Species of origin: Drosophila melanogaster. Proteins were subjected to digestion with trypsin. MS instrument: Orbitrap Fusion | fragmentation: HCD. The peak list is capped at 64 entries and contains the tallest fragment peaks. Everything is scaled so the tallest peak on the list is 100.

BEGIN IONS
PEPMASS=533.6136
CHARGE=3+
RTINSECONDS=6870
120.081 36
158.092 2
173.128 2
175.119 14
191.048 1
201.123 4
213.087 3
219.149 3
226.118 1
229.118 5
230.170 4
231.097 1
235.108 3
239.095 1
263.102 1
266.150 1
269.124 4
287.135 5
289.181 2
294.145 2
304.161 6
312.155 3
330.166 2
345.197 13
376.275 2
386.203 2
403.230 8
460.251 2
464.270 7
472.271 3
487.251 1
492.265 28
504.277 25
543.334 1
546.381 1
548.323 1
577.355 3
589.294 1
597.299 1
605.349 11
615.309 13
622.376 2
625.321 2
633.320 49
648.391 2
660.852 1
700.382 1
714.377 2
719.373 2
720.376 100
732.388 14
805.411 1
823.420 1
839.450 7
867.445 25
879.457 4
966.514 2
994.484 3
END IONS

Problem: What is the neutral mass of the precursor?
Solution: Taking the proton mass 1.00728 off the m/z and then multiplying by 3 gives 1597.819 Da.

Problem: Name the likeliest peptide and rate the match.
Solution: [TMT6plex]-DFIDFVETVER
Match probability: 0.99

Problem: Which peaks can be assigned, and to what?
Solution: imm. F 120.081; y1-NH3+ 158.092; int(TV-CO) 173.128; y1+ 175.119; int(TV) 201.123; int(ET-H2O) 213.087; int(ID) 229.118; tag ion 230.170; int(ET) 231.097; int(DF-CO) 235.108; int(DF) 263.102; y2-NH3+ 287.135; y2+ 304.161; int(VET-H2O) 312.155; int(VET) 330.166; b1+ 345.197; y3-NH3+ 386.203; y3+ 403.230; a2+ 464.270; y4-NH3+ 487.251; b2+ 492.265; y4+ 504.277; a3+ 577.355; b3+ 605.349; y5-H2O+ 615.309; y5+ 633.320; y6-H2O+ 714.377; b4+ 720.376; y6+ 732.388; a5+ 839.450; b5+ 867.445; y7+ 879.457; b6+ 966.514; y8+ 994.484

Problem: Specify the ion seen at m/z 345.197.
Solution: m/z: 345.197 | Ion: b1+ | Description: the first residue (D), charge 1+

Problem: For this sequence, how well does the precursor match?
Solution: The calculated m/z is 533.6136, so the error is -0.1 ppm.

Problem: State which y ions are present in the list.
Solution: y1, y2, y3, y4, y5, y6, y7 and y8.

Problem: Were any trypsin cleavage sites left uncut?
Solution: No missed cleavages.